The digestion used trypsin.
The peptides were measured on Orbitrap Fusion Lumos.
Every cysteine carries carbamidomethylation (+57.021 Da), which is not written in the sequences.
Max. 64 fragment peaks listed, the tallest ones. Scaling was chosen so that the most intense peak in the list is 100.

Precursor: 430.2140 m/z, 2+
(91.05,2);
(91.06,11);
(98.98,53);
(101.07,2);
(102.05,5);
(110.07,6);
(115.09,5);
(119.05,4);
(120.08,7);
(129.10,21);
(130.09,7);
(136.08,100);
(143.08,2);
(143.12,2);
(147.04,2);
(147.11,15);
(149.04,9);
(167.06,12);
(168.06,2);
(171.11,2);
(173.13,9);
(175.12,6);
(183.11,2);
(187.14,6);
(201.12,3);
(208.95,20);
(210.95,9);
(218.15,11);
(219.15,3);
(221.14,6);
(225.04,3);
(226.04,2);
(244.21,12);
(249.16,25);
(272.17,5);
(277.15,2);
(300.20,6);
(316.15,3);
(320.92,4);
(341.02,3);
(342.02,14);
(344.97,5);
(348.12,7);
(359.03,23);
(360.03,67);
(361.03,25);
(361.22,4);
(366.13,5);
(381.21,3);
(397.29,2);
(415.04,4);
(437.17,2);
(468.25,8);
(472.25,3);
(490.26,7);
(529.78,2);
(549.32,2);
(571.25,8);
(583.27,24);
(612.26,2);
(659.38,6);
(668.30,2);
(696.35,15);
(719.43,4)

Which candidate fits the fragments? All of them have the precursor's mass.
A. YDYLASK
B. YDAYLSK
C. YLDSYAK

Best fit: C
b and y ions matched to peaks: 2 for A, 2 for B and 7 for C.

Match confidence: almost certain
Peak assignments: 129.10 is y1-H2O; 130.09 is y1-NH3; 136.08 is immonium Y; 147.11 is y1; 201.12 is y2-NH3; 218.15 is y2; 249.16 is a2; 277.15 is b2; 316.15 is int LDS; 348.12 is int DSY-H2O; 366.13 is int DSY; 381.21 is y3; 437.17 is int DSYA; 468.25 is y4; 583.27 is y5; 696.35 is y6